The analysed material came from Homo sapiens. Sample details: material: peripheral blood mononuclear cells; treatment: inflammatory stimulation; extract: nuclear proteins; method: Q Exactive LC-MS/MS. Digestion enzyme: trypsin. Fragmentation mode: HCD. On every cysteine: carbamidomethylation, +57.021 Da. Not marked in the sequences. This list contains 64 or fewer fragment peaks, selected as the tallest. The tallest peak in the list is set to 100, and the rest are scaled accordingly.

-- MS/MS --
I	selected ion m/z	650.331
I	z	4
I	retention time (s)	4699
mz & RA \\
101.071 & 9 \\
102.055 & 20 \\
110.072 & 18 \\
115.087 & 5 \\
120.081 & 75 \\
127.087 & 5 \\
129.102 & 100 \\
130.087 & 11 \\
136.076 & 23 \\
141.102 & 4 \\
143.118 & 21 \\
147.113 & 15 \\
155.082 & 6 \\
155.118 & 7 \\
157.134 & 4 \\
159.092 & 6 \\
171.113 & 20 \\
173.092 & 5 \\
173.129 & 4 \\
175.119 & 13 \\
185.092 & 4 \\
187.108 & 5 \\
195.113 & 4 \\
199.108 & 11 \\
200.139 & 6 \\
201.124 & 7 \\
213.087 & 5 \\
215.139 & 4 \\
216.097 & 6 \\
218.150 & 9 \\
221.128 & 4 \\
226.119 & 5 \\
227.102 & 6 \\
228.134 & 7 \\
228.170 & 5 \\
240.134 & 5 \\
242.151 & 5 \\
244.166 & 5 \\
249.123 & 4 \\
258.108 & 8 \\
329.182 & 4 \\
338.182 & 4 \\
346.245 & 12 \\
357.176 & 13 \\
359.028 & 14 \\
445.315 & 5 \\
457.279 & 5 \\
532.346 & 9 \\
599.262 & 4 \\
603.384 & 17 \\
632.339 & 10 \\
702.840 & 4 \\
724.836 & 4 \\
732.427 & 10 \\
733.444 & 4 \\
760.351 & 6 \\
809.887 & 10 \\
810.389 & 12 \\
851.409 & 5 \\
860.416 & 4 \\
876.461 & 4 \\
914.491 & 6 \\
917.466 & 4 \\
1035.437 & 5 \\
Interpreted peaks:
147.11 → y1
218.15 → y2
346.25 → y3
445.32 → y4
532.35 → y5
603.38 → y6
732.43 → y7
171.11 → b2
242.15 → b3
357.18 → b4
702.84 → b12++
809.89 → b14++
860.42 → b15++
129.10 → y1-H2O
130.09 → y1-NH3
200.14 → y2-H2O
201.12 → y2-NH3
851.41 → b15-H2O++
143.12 → a2
329.18 → a4
187.11 → internal SV
221.13 → internal TF-CO
228.17 → internal VK
249.12 → internal TF
258.11 → internal AAD
102.06 → Imm-E
120.08 → Imm-F
136.08 → Imm-Y
810.39 → b14++ 13C
Suggested sequence: VAADVKEYERENVDTFEASVKAK, probability 99%
Elemental formula: C113H180N30O40 | Monoisotopic mass: 2597.2973 Da | Explained intensity: 67% | Protein: Serine/threonine-protein kinase PRP4 homolog (PRP4K, Q13523) | Residues the ladder does not order: V1-A2, V5-N12, V13-D14